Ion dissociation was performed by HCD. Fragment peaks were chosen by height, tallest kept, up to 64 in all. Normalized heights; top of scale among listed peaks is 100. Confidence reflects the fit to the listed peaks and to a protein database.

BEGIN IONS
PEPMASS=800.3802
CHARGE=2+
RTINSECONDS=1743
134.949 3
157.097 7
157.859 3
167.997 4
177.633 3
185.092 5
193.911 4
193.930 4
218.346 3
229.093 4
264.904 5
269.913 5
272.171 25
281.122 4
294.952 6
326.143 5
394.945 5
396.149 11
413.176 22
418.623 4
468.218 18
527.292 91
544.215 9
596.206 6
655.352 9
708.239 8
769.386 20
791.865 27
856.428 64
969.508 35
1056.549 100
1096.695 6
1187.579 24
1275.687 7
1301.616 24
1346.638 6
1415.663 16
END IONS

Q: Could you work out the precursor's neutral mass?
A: 1598.746 Da, where the mass equals 2 times (m/z − 1.00728).

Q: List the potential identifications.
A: SPNNMSLSNQPGTPR
Chance of being right: 0.99
Alternatives: none in contention

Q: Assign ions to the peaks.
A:
mz,ion
157.097,a_2
185.092,b_2
229.093,int. NN
272.171,y_2
281.122,b_3-H2O
326.143,int. PNN
396.149,b_4-NH3
413.176,b_4
527.292,y_5
544.215,b_5
655.352,y_6
769.386,y_7
791.865,precursor-NH3²⁺
856.428,y_8
969.508,y_9
1187.579,y_11
1301.616,y_12
1415.663,y_13

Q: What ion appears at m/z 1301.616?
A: The identity of the m/z 1301.616 peak is y_12: the last 12 residues (NMSLSNQPGTPR), charge 1+.

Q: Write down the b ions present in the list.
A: b2, b4 and b5.